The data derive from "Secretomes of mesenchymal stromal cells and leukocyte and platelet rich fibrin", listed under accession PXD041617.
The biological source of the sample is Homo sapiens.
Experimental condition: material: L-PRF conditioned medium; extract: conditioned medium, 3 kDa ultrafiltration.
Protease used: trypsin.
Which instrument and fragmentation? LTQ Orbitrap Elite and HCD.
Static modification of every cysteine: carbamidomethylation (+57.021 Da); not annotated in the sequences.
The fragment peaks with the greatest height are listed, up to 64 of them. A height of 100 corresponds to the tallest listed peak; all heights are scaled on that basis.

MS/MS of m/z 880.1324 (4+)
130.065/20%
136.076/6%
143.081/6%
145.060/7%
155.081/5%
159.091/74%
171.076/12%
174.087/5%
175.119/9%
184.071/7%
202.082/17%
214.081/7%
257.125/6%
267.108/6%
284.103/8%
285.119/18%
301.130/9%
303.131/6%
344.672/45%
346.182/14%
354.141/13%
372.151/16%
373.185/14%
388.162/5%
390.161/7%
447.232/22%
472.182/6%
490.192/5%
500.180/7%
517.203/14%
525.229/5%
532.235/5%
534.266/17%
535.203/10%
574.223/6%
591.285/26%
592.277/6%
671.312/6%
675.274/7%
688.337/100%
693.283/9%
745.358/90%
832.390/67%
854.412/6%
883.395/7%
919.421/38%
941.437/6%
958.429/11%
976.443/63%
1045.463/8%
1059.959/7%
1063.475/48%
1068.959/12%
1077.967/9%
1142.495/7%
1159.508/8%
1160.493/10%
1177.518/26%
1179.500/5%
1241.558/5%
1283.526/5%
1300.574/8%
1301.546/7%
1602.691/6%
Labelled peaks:
- y1 +R, 175.119
- y3 +GN, 346.182
- y4 +T, 447.232
- y5 +S, 534.266
- y6 +G, 591.285
- y7 +P, 688.337
- y7 2+, 344.672
- y8 +G, 745.358
- y8 2+, 373.185
- y9 +S, 832.390
- y10 +S, 919.421
- y11 +G, 976.443
- y12 +S, 1063.475
- y12 2+, 532.235
- y13 +N, 1177.518
- b3 +GGS, 202.082
- b4 +T, 303.131
- b5 +S, 390.161
- b23 2+, 1077.967
- y7-NH3, 671.312
- y11-H2O, 958.429
- y12-H2O, 1045.463
- y13-H2O, 1159.508
- y13-NH3, 1160.493
- b3-H2O, 184.071
- b4-H2O, 285.119
- b5-H2O, 372.151
- b8-H2O, 693.283
- b23-H2O 2+, 1068.959
- a3, 174.087
- int(GS), 145.060
- int(GP), 155.081
- int(WN), 301.130
- int(SWN), 388.162
- immonium Y, 136.076
- immonium W, 159.091
Ranked matches:
  GGSTSYGTGSETESPRNPSSAGSWNSGSSGPGSTGNR (90%)
Modified residues: none
Elemental formula: C139H213N47O61
Monoisotopic mass: 3516.5010 Da
Precursor mass error: -0.1 ppm
Matched intensity: 80%
Bond coverage: 16 of 36
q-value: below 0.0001
Order taken from the database: G1-S3, Y6-S23, G35-N36